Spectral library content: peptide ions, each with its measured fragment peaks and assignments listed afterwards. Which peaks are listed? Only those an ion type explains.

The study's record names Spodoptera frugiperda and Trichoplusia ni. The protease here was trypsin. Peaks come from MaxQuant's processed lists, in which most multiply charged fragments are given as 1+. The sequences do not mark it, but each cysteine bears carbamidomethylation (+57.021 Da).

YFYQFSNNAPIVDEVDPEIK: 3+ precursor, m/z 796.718
{120.081, 8} immonium F
{136.076, 34} immonium Y
{147.113, 4} y1
{169.097, 5} internal AP
{183.149, 29} internal PI-CO
{211.145, 16} internal PI
{215.103, 5} internal VD
{227.102, 14} internal PE
{229.094, 4} internal NN
{245.076, 4} internal DE
{260.197, 20} y2
{283.144, 30} a2
{292.129, 14} internal YQ
{310.212, 5} internal PIV
{311.139, 25} b2
{340.187, 10} internal PEI
{342.130, 7} internal DPE
{344.145, 7} internal VDE
{425.241, 12} internal PIVD
{439.198, 6} internal FYQ
{463.195, 5} internal FSNN
{474.204, 5} b3
{486.293, 100} y4
{554.284, 6} internal PIVDE
{601.320, 12} y5
{602.263, 6} b4
{700.388, 13} y6
{749.328, 5} b5
{768.380, 16} y14-NH3 2+
{829.430, 19} y7
{944.458, 52} y8
{1043.527, 56} y9
{1047.427, 6} b8-NH3
{1064.451, 13} b8
{1118.466, 13} b9-NH3
{1135.492, 22} b9
{1156.618, 8} y10
{1253.666, 62} y11
ID confidence: confident, 99%